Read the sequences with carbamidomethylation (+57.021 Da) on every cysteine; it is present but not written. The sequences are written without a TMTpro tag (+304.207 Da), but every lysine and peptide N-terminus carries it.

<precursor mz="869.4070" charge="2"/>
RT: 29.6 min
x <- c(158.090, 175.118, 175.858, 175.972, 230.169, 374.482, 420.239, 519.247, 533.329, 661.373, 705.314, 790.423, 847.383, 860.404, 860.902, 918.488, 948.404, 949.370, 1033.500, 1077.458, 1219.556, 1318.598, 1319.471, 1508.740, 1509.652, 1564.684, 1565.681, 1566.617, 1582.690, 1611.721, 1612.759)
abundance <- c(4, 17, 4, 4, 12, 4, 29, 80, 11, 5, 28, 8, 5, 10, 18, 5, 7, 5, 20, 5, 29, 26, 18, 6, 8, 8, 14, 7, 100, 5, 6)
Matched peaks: 175.118 = y1 | 519.247 = y5 | 705.314 = y7 | 948.404 = y9 | 1077.458 = y10 | 1318.598 = y12 | 420.239 = b1 | 533.329 = b2 | 661.373 = b3 | 790.423 = b4 | 918.488 = b5 | 1033.500 = b6 | 1219.556 = b8 | 158.090 = y1-NH3 | 860.404 = p-H2O^2 | 860.902 = p-NH3^2
Putative IDs: {"DLQEQDADAGSER": "secure, 99%"}
Mods: only the fixed ones
Precursor error: -8.2 ppm
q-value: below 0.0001

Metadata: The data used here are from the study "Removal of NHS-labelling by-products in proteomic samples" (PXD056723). The study covers Homo sapiens and Bos taurus. The sample: strain: Expi293; material: cell line tryptic peptides; treatment: Tris quench. Proteolytic enzyme: trypsin. How were the spectra acquired? On Orbitrap Ascend, using HCD.